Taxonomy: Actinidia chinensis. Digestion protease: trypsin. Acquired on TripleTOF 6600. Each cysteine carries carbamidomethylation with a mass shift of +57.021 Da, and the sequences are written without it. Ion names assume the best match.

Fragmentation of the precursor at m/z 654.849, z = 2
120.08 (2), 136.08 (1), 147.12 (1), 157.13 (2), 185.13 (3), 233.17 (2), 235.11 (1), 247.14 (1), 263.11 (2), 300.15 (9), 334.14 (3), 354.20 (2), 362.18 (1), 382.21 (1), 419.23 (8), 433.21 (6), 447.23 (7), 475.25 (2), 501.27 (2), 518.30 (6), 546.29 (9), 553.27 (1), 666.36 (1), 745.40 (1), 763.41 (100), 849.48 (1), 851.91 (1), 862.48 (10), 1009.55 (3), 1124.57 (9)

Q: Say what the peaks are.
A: 553.27 y4, 666.36 y5, 763.41 y6, 382.21 y6++, 862.48 y7, 1009.55 y8, 1124.57 y9, 185.13 b2, 300.15 b3, 447.23 b4, 546.29 b5, 745.40 y6-H2O, 157.13 a2, 419.23 a4, 518.30 a5, 247.14 FV internal, 334.14 ADF internal, 433.21 ADFV internal, 120.08 imm(F), 136.08 imm(Y)

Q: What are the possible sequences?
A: {"LADFVPLTNYR": "99%"}

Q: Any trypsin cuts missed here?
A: It has none.